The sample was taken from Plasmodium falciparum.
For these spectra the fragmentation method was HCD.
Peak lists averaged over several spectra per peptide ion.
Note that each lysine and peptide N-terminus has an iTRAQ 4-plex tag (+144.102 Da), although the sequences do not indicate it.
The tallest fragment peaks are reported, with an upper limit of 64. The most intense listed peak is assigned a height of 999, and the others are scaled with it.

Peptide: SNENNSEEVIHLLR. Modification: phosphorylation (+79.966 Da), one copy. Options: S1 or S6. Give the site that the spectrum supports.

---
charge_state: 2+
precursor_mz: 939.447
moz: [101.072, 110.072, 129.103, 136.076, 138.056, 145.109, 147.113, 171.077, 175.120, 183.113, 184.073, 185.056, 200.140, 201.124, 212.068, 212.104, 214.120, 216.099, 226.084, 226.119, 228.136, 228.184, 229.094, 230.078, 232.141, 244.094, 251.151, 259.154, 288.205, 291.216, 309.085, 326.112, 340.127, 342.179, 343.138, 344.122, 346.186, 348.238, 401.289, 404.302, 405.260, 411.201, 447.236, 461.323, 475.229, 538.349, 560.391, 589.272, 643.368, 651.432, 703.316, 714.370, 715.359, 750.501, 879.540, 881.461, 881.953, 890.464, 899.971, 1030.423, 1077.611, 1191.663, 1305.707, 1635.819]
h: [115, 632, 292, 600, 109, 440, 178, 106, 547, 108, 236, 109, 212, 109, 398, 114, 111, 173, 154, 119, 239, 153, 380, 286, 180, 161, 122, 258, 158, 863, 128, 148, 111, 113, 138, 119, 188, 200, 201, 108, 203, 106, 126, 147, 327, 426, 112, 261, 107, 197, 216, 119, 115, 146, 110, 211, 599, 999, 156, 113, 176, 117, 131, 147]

The ion evidence from b3 at 475.229, b4 at 589.272 and b5 at 703.316 matches a modified S6 and not a modification on S1. The site is S6: SNENNS(ph)EEVIHLLR.

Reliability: secure, 99%
Assigned peaks: H immonium 110.072, intact tag 145.109, y1 175.120, b1 232.141, y2 288.205, b2 346.186, y3 401.289, a3 447.236, b3 475.229, y4 538.349, b4 589.272, y5 651.432, b5 703.316, y6 750.501, y7 879.540, parent-H3PO4^2 890.464, b8-H3PO4 1030.423, y9-H3PO4 1077.611, y10-H3PO4 1191.663, y11-H3PO4 1305.707